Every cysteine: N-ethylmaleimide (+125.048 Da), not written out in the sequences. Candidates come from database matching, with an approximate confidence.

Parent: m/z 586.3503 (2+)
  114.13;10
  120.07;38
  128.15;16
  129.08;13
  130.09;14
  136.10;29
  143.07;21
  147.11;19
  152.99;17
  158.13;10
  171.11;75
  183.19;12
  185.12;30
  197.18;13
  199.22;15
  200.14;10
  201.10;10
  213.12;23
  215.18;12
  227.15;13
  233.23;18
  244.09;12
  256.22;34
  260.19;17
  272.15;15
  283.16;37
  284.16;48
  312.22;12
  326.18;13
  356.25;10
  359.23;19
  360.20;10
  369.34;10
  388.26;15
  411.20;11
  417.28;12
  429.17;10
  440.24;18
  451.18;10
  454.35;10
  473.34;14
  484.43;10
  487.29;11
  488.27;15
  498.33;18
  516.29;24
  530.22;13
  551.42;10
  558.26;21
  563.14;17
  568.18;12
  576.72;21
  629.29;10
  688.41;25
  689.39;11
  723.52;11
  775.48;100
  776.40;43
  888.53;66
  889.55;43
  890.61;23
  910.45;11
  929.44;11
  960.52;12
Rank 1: [+42.0106]-AGIISTVEVLK
Confidence: 0.80
Not ruled out: anything else (prob. 0.20)
Peak annotations: b1 (114.13) | y1-17 (130.09) | a2 (143.07) | y1 (147.11) | b2-18 (152.99) | b2 (171.11) | a3 (256.22) | y2 (260.19) | b3 (284.16) | y3 (359.23) | a4 (369.34) | y7(2+) (388.26) | y4 (488.27) | y6 (688.41) | y6 13C (689.39) | y7 (775.48) | y7 13C (776.40) | y8 (888.53) | y8 13C (889.55)

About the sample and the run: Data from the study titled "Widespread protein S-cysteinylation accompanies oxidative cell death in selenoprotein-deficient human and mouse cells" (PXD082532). Organisms in this study: Homo sapiens and Mus musculus. Experimental condition: extract: in-gel tryptic digest. The enzyme used for digestion was trypsin. Mass spectrometer Orbitrap Fusion Lumos, fragmentation HCD. Low-resolution MS/MS; allow 0.5 m/z on fragment masses.